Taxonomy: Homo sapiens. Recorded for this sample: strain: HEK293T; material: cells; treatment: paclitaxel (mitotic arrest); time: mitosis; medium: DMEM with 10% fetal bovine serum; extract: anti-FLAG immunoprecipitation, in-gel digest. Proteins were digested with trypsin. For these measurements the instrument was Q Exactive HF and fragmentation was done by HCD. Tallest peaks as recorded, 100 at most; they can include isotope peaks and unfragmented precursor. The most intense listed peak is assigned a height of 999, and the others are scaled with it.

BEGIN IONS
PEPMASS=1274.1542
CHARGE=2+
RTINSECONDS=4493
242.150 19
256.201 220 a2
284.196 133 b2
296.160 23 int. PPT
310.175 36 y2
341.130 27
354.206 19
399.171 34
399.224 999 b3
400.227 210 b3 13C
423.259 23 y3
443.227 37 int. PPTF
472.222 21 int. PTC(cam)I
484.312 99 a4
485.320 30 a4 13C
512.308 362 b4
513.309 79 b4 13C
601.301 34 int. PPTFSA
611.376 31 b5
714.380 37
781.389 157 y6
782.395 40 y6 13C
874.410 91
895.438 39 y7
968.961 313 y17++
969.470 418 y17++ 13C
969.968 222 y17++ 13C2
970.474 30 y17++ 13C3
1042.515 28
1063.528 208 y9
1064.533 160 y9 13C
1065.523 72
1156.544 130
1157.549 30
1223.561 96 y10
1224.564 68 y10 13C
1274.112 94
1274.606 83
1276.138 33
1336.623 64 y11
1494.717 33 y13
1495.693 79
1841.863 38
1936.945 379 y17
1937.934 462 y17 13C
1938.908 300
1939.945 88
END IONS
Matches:
- (cam)-ILDIVPPTFSALC(cam)PANPTC(cam)IYK (0.70)
- none of these (0.30)
Precursor neutral mass: 2546.294 Da